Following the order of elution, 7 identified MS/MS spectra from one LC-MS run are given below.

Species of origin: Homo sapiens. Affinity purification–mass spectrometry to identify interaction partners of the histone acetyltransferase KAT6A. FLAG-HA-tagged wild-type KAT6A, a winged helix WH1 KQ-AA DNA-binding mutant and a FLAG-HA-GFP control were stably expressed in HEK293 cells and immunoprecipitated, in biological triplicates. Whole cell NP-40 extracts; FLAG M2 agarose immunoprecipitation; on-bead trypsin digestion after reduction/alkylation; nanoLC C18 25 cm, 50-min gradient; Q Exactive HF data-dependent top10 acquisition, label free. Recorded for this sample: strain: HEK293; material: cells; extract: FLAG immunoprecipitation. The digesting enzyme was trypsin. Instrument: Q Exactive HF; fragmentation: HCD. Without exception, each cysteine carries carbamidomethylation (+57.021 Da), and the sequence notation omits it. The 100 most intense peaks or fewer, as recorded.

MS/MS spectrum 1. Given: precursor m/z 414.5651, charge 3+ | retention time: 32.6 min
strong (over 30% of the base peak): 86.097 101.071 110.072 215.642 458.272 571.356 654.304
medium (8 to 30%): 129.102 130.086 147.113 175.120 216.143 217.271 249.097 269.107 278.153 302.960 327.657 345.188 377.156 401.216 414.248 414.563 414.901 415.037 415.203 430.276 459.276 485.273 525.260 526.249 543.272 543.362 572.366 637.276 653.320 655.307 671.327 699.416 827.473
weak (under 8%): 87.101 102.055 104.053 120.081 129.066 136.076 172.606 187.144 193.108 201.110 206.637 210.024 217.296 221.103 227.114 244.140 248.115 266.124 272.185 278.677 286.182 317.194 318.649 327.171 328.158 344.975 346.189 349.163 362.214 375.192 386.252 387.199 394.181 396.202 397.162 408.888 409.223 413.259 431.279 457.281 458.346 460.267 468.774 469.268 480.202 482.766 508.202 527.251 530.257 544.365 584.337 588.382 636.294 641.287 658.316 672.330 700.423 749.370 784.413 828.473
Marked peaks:
y1: 147.113
y2: 278.153
y4: 543.272
y5: 671.327
y6: 784.413
b2: 244.140
b3: 345.188
b4: 458.272
b5: 571.356
b5++: 286.182
b6: 699.416
b7: 827.473
b8++: 482.766
y1-H2O: 129.102
y1-NH3: 130.086
y4-H2O: 525.260
y4-NH3: 526.249
y5-NH3: 654.304
y5-NH3++: 327.657
b2-NH3: 227.114
a3: 317.194
a4: 430.276
a5: 543.362
parent-NH3+++: 408.888
parent+++: 414.563
int QH: 266.124
int HM: 269.107
int QQH: 394.181
int QHM: 397.162
imm(L/I): 86.097
imm(Q): 101.071
imm(M): 104.053
imm(H): 110.072
imm(L/I) M+1: 87.101
y5-NH3++ M+1: 328.158
b3 M+1: 346.189
parent-NH3+++ M+1: 409.223
parent+++ M+1: 414.901
a4 M+1: 431.279
b4 M+1: 459.276
y4-NH3 M+1: 527.251
a5 M+1: 544.365
y5-NH3 M+1: 655.307
y5 M+1: 672.330
b6 M+1: 700.423
b7 M+1: 828.473
Peptide candidates:
- SRTILQQHMK [almost certain, 99%]
Chemical formula: C52H92N18O15S
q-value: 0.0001

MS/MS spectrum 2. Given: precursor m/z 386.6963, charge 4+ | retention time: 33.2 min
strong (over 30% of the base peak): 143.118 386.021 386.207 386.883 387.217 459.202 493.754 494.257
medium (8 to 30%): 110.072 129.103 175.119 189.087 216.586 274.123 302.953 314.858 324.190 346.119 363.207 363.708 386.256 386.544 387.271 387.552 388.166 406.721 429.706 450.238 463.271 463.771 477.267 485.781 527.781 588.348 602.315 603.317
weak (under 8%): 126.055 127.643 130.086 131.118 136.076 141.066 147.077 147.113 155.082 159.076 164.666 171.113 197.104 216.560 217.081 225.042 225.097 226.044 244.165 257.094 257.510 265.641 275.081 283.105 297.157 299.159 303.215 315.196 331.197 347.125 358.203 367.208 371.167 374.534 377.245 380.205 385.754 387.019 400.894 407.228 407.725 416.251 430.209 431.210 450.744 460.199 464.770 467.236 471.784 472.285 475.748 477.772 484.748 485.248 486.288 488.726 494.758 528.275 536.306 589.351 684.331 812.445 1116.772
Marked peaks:
y1: 147.113
y2: 303.215
y5: 588.348
y6++: 363.207
y7: 812.445
y7++: 406.721
y8++: 450.238
y9++: 493.754
b2: 274.123
b4: 459.202
y1-H2O: 129.103
y1-NH3: 130.086
y9-H2O++: 484.748
a4: 431.210
int CNA: 346.119
imm(H): 110.072
int CNA M+1: 347.125
y6++ M+1: 363.708
y8++ M+1: 450.744
y9-H2O++ M+1: 485.248
y9++ M+1: 494.257
y9++ M+2: 494.758
y5 M+1: 589.351
Peptide candidates:
- ICNAVSSSHGLDRK [almost certain, 99%]
Chemical formula: C62H106N22O22S
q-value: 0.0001

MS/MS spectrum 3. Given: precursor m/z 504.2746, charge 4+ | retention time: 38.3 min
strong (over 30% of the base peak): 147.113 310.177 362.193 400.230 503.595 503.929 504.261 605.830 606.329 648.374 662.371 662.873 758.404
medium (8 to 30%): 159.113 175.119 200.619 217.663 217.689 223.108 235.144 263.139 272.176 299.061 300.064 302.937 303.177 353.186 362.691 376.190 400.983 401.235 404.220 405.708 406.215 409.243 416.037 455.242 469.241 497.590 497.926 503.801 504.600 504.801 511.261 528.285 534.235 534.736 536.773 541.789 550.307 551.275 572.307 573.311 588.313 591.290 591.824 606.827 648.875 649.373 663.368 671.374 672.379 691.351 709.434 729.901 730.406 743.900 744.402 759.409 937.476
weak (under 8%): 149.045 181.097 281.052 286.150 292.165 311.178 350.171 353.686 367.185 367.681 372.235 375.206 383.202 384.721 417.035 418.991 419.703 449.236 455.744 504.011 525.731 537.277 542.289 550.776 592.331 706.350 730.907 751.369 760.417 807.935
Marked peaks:
y1: 175.119
y3: 303.177
y4: 400.230
y4++: 200.619
y5: 528.285
y6: 691.351
b9++: 541.789
b10++: 605.830
b10+++: 404.220
b11++: 662.371
b12++: 743.900
b13++: 807.935
y3-NH3: 286.150
y4-NH3: 383.202
y5-NH3: 511.261
y4 M+1: 401.235
b9++ M+1: 542.289
b10++ M+1: 606.329
b10++ M+2: 606.827
b11++ M+1: 662.873
b11++ M+2: 663.368
b12++ M+1: 744.402
Peptide candidates:
- IRNKDRPAMQLYQPGAR [almost certain, 99%]
Chemical formula: C86H144N30O24S
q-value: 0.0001

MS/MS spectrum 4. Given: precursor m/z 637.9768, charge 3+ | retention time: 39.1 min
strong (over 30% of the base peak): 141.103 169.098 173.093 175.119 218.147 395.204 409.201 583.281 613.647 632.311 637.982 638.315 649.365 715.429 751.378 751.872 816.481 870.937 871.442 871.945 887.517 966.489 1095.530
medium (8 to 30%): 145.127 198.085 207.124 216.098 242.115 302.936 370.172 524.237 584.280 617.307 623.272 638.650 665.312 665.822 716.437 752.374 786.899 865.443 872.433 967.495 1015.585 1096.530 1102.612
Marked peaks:
y1: 175.119
y5: 649.365
y7: 865.443
y8: 966.489
y9: 1095.530
b5: 583.281
b7++: 409.201
b11-H2O++: 623.272
b5 M+1: 584.280
y8 M+1: 967.495
y9 M+1: 1096.530
Peptide candidates:
- REPAEPHETSEPTYLR [highly likely, 90%]
Chemical formula: C82H126N24O29
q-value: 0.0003
Likely also present: ATSGAATPVIASTK, charge 2, m/z 637.85; its peaks: b2 173.093, y7 715.429, y8 816.481, y9 887.517, y12 1102.612

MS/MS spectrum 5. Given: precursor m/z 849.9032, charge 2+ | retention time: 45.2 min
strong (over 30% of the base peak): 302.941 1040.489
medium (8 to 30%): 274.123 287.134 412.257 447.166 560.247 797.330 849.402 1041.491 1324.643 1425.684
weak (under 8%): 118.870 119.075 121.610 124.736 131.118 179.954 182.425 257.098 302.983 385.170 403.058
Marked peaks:
y4: 412.257
y10: 1040.489
y13: 1324.643
y14: 1425.684
b2: 274.123
b5: 560.247
int TGQ: 287.134
int PSAE: 385.170
int CTGQ: 447.166
y10 M+1: 1041.491
Peptide candidates:
- ICTGQVPSAEDEPAPK [highly likely, 90%]
Chemical formula: C71H115N19O27S
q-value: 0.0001

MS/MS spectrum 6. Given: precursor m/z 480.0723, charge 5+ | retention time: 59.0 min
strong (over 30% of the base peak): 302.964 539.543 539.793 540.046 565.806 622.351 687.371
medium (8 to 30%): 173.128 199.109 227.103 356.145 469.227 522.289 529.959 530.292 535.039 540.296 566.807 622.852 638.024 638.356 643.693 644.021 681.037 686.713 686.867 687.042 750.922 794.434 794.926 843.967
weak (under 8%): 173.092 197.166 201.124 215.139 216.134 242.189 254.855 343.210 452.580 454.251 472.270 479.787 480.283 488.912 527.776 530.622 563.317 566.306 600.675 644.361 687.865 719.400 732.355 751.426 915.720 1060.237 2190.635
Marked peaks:
y3: 343.210
y8++: 522.289
y9++: 565.806
y10++: 622.351
y11++: 686.867
y12++: 750.922
y13++: 794.434
y13+++: 529.959
y14++: 843.967
y15+++: 600.675
y16+++: 643.693
y17+++: 686.713
b2: 242.189
b13-NH3++: 719.400
int PEE: 356.145
int PEEL: 469.227
y13+++ M+1: 530.292
y13+++ M+2: 530.622
y9++ M+1: 566.306
y10++ M+1: 622.852
y16+++ M+1: 644.021
y16+++ M+2: 644.361
y17+++ M+1: 687.042
y12++ M+1: 751.426
Peptide candidates:
- LKPEELVSKELSTWKERPAR [almost certain, 99%]
Chemical formula: C107H178N30O32
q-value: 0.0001

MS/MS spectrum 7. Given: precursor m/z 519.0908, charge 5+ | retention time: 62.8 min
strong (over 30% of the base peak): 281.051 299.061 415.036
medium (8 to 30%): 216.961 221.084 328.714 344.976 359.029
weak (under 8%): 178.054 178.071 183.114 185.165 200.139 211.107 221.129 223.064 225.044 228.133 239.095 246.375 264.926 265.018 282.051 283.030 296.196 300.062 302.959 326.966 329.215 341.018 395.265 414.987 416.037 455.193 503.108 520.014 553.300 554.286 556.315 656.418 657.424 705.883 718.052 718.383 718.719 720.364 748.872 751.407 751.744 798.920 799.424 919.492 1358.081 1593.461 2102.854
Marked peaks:
y5: 656.418
y5++: 328.714
y11++: 705.883
y12++: 798.920
y14++: 919.492
y17+++: 718.052
b2: 228.133
b2-NH3: 211.107
a2: 200.139
y5++ M+1: 329.215
y5 M+1: 657.424
y17+++ M+1: 718.383
y17+++ M+2: 718.719
y12++ M+1: 799.424
Peptide candidates:
- LNLVGEKLQWFQNHLDPQKKR [highly likely, 90%]
Chemical formula: C118H187N35O31
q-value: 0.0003